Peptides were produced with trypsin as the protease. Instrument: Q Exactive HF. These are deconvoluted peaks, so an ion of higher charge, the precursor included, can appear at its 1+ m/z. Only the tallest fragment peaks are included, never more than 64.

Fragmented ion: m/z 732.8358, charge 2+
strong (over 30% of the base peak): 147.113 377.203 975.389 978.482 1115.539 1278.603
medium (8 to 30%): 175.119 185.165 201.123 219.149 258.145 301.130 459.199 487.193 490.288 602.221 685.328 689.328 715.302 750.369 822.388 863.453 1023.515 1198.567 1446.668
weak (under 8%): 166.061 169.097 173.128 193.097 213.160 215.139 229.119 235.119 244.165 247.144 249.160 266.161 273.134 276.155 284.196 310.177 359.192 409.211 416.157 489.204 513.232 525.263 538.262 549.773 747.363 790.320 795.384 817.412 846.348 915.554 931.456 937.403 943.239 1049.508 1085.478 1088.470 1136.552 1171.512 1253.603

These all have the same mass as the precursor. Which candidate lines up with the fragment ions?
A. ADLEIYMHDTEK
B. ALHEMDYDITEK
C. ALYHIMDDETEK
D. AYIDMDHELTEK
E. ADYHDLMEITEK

E
Count of matched b and y ions: 5 for A, 6 for B, 4 for C, 7 for D and 15 for E.

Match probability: 99%
Interpreted peaks: 147.11 = y1; 201.12 = internal DL-CO; 215.14 = internal IT; 229.12 = internal DL; 258.15 = y2-H2O; 273.13 = internal YH-CO; 276.16 = y2; 301.13 = internal YH; 359.19 = y3-H2O; 377.20 = y3; 416.16 = internal DYH; 459.20 = a4; 487.19 = b4; 489.20 = internal DLME; 490.29 = y4; 602.22 = b5; 715.30 = b6; 750.37 = y6; 846.35 = b7; 863.45 = y7; 975.39 = b8; 978.48 = y8; 1088.47 = b9; 1115.54 = y9; 1171.51 = b10-H2O; 1278.60 = y10